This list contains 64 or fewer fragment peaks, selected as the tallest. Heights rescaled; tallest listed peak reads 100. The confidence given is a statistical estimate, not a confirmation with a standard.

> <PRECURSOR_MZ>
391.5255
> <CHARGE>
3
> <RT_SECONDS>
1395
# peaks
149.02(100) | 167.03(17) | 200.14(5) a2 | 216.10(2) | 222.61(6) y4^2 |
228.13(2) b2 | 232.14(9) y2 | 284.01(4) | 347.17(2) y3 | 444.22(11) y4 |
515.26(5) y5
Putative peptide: NITNSQAPDGR
Confidence: 99%
PTMs: none; Formula: C46H77N17O19; Precursor mass error: -3.0 ppm; Share of listed intensity explained: 25%; Source protein: M-phase inducer phosphatase 2 (CDC25B, P30305); Protein positions: 165-175; Order not shown by the fragments: N1-I2, T3-Q6, G10-R11

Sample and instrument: Taxon: Homo sapiens. Protein digestion was performed with trypsin. Acquired with HCD fragmentation.